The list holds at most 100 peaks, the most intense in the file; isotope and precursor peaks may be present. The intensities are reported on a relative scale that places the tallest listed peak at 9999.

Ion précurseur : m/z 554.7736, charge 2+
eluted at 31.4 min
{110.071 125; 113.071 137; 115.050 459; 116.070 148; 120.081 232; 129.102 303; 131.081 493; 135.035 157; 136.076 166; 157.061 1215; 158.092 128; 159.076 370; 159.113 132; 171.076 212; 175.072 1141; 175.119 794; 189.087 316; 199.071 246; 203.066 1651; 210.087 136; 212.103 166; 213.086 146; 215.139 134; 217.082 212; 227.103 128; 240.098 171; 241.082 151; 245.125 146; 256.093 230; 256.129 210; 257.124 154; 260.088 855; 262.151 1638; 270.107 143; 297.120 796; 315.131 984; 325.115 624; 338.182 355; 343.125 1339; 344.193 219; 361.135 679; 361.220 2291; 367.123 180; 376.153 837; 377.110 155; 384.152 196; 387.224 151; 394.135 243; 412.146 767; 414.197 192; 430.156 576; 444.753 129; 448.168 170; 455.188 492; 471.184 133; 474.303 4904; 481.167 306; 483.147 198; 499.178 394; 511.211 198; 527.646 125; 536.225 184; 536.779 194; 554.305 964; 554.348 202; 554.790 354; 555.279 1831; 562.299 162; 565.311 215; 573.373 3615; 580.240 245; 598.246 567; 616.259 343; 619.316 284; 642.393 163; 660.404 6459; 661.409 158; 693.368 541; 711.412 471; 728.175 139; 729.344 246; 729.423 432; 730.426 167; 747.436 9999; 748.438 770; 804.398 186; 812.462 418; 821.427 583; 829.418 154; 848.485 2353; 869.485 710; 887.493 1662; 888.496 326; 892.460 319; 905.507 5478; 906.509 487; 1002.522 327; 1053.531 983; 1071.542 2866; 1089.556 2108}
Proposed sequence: DTAQQNLYR [90%]
Molecular formula: C46H73N15O17; Calculated monoisotopic mass: 1107.5309 Da; Backbone bonds with an ion: 6 of 8; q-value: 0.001; Precursor neutral mass: 1107.533 Da; Residues the ladder does not order: D1-T2, N6-L7
Assignments: 175.12 is y1, 338.18 is y2, 565.31 is y4, 693.37 is y5, 821.43 is y6, 892.46 is y7, 217.08 is b2, 158.09 is y1-NH3, 804.40 is y6-NH3, 199.07 is b2-H2O, 270.11 is b3-H2O, 189.09 is a2, 136.08 is Y immonium

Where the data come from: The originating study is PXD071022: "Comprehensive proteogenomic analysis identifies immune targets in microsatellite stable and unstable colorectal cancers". Source species: Homo sapiens. Sample conditions: material: primary tumor tissue (colon); clinical group: colorectal adenocarcinoma; extract: HLA class I peptides (W6/32 immunoprecipitation). Prep note: protease digestion skipped. The measurements were made on Orbitrap Ascend.